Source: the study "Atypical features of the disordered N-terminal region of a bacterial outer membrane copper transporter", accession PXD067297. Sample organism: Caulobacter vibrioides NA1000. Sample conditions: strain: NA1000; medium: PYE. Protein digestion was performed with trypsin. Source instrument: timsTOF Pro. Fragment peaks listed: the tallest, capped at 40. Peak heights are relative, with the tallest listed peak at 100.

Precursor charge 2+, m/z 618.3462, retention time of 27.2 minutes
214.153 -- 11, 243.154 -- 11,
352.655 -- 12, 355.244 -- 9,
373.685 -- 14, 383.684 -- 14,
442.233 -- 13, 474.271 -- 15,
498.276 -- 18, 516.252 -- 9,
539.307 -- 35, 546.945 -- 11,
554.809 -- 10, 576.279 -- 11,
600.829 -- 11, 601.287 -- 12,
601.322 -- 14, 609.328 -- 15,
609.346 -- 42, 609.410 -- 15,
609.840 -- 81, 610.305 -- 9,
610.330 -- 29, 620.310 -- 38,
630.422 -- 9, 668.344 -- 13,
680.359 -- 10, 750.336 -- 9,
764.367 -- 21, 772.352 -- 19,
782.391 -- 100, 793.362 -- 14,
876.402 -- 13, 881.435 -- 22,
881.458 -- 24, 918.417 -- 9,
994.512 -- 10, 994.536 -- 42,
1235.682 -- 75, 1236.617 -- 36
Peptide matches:
1. QLLVNELNHR (almost certain)
Calculated mass: 1234.6782 Da; Explained intensity: 51%; Cleavages seen: 5 of 9; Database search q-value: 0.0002; Protein match: histidine kinase (CCNA_02637, A0A0H3CB45); Measured neutral mass: 1234.678 Da
Peak labels: 782.391 = y6 | 609.840 = parent-NH3 2+ | 1235.682 = parent | 994.536 = y8 | 609.346 = parent-H2O 2+ | 539.307 = y4 | 881.458 = y7 | 764.367 = y6-H2O | 668.344 = y5 | 214.153 = a2 | 680.359 = b6-NH3